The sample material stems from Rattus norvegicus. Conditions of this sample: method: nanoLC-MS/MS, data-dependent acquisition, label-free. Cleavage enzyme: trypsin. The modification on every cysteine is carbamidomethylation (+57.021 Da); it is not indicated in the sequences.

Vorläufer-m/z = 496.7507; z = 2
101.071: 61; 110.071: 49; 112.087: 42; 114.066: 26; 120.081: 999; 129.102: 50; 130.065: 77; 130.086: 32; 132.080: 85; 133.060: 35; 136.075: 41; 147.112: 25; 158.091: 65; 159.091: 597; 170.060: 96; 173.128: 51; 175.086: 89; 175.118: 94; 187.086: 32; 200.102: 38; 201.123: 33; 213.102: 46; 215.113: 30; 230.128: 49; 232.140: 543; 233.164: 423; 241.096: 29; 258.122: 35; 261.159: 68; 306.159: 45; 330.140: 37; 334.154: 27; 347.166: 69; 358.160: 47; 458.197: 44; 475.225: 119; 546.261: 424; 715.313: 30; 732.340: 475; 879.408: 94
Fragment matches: immonium Q 101.071, immonium R-NH3 112.087, immonium F 120.081, y(1)-NH3 158.091, immonium W 159.091, y(1) 175.118, AQ internal 200.102, y(2)-NH3 215.113, WA-CO internal 230.128, y(2) 232.140, a(2) 233.164, WA internal 258.122, b(2) 261.159, FW-CO internal 306.159, y(3)-NH3 330.140, FW internal 334.154, y(3) 347.166, y(6)-NH3^2+ 358.160, y(4)-NH3 458.197, y(4) 475.225, y(5) 546.261, y(6)-NH3 715.313, y(6) 732.340, y(7) 879.408
Call: LFWAQDGR (0.99)
Modified residues: none
Chemical formula: C46H65N13O12
Monoisotopic mass: 991.4876 Da
Explained intensity: 85%
Cleavages seen: 7 of 7
Species: Rattus norvegicus
Precursor neutral mass: 991.487 Da